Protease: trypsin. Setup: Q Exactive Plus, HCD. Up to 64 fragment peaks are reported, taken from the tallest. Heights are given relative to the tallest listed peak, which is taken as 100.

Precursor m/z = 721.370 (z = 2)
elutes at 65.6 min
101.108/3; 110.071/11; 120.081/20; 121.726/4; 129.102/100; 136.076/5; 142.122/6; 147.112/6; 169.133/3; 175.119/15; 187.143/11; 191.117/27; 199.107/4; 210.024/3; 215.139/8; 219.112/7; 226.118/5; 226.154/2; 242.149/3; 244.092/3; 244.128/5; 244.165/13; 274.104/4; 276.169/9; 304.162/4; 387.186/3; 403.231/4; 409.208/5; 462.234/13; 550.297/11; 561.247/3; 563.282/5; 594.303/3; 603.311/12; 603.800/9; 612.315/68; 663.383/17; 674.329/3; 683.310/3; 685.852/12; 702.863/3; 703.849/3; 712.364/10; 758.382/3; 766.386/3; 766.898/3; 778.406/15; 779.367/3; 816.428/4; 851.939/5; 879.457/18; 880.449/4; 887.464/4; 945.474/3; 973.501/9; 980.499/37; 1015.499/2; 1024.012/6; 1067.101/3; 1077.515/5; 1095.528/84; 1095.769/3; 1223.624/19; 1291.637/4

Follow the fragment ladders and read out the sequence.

The precursor sits at m/z 721.370 with charge 2+, so the neutral mass is 1440.725 Da.

Take water plus a proton (19.018) as the start and read the y series from the C-terminus:
y1 175.119: +156.101 = R
y2 304.162: +129.043 = E
y3 403.231: +99.069 = V
y4 550.297: +147.066 = F
y5 663.383: +113.086 = L/I
y6 778.406: +115.023 = D
y7 879.457: +101.051 = T
y8 980.499: +101.042 = T
y9 1095.528: +115.029 = D
y10 1223.624: +128.096 = K
MH+ exceeds the last y ion by 218.11, corresponding to a gap that fits A + F (order open)

In the b series, reading runs from the N-terminus and begins at a proton (1.007):
b2 219.112: +218.105 = a gap that fits A + F (order open)
b4 462.234: +243.122 = a gap that fits D + K, or R + S (order open)
b5 563.282: +101.048 = T

Combined: [218.105]KDTTDLFVER. These steps give only the mass of each gap. I and L are not distinguished.

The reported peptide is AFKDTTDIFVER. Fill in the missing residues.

218.105 Da is AF, whose residues add up to 218.106.
The peptide's calculated mass is 1440.725 Da.

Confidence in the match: high, 99%
Peaks accounted for: 101.108 -> K immonium, 120.081 -> F immonium, 175.119 -> y(1), 191.117 -> a(2), 219.112 -> b(2), 244.128 -> int KD, 276.169 -> int FK, 304.162 -> y(2), 403.231 -> y(3), 462.234 -> b(4), 550.297 -> y(4), 563.282 -> b(5), 603.311 -> y(10)-H2O^2, 603.800 -> y(10)-NH3^2, 612.315 -> y(10)^2, 663.383 -> y(5), 685.852 -> y(11)^2, 712.364 -> prec-H2O^2, 778.406 -> y(6), 879.457 -> y(7), 980.499 -> y(8), 1077.515 -> y(9)-H2O, 1095.528 -> y(9), 1223.624 -> y(10)